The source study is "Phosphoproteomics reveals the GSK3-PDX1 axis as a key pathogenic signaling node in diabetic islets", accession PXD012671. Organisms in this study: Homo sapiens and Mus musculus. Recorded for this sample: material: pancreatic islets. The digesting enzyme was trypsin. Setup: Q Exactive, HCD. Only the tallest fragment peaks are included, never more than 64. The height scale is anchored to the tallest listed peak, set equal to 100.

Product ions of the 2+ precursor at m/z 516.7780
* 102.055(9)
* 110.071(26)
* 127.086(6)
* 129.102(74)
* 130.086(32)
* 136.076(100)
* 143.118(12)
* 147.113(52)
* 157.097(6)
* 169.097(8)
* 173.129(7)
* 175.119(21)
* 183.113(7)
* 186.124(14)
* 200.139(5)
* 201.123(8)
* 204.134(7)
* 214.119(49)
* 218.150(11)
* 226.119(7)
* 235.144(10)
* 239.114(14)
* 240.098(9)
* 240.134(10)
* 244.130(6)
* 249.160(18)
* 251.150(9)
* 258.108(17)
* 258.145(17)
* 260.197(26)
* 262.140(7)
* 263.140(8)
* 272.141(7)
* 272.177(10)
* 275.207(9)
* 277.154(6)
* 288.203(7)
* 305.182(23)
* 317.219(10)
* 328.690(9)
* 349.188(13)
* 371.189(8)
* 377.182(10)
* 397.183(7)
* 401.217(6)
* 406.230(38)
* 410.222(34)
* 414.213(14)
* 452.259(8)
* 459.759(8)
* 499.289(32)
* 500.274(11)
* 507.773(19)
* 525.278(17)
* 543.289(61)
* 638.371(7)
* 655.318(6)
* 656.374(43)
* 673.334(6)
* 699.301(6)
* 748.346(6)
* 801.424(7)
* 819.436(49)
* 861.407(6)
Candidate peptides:
- GGVYLHTSAK (prob. 99%)
Modified residues: none
Theoretical neutral mass: 1031.5400 Da
Mass error: +1.4 ppm
Bond coverage: 8 of 9
Protein match: TBC1 domain family member 17 (TBC1D17, Q9HA65)
Peak assignments:
110.071: Imm-H
129.102: y1-H2O
130.086: y1-NH3
136.076: Imm-Y
147.113: y1
157.097: int(GV)
186.124: a3
200.139: y2-H2O
201.123: y2-NH3
214.119: b3
218.150: y2
239.114: int(HT)
249.160: int(YL-CO)
251.150: int(LH)
263.140: y5-H2O++
277.154: int(YL)
305.182: y3
328.690: y6++
349.188: a4
377.182: b4
397.183: int(HTSA)
401.217: y7-H2O++
406.230: y4
410.222: y7++
414.213: int(YLH)
459.759: y8++
507.773: prec-H2O++
525.278: y5-H2O
543.289: y5
656.374: y6
801.424: y7-H2O
819.436: y7